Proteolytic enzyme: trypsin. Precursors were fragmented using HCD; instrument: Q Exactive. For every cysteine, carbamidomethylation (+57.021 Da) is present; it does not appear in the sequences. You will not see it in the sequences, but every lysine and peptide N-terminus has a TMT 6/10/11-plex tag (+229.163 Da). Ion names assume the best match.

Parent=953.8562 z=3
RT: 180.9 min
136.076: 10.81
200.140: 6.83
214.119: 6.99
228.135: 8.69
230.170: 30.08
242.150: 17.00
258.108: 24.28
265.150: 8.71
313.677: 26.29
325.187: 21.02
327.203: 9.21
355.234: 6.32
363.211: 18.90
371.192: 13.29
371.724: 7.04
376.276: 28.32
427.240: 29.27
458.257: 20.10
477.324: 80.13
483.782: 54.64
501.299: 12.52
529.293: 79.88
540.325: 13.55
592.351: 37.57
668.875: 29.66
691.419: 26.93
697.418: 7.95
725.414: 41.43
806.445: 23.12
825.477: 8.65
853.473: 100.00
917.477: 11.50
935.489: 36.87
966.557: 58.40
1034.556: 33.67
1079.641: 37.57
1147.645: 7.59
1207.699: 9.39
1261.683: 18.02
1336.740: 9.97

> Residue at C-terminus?
Lysine (K)

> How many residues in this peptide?
The peptide has 21 residues.

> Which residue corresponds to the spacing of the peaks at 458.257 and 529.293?
The match is alanine (A): gap 71.036, residue mass 71.037.

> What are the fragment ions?
y1 = 376.276, y2 = 477.324, y3 = 592.351, y4 = 691.419, y5 = 806.445, y6 = 935.489, y7 = 1034.556, y8 = 1147.645, y9 = 1261.683, b2 = 458.257, b3 = 529.293, b5 = 725.414, b6 = 853.473, b7 = 966.557, b8 = 1079.641, b9 = 1207.699, b10 = 1336.740, y6-H2O = 917.477, a3 = 501.299, a5 = 697.418, a6 = 825.477, internal VQ-CO = 200.140, internal VN = 214.119, internal VQ = 228.135, internal QI = 242.150, internal QE = 258.108, internal PVQ = 325.187, internal VNL = 327.203, internal QIL = 355.234, internal LQE = 371.192, imm(Y) = 136.076, tag ion = 230.170

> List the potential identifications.
NNAPVQILQEYVNLVEDVDTK, 99%

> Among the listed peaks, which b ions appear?
b2, b3, b5, b6, b7, b8, b9 and b10.

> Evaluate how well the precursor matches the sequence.
Expected m/z 953.8550; deviation +1.3 ppm.

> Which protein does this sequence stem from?
Spermatogenesis-defective protein 39 homolog (VIPAS39, Q9H9C1), residues 417 to 437.

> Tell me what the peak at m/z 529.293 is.
Assignment for m/z 529.293: b3, i.e. the first 3 residues (NNA), charge 1+.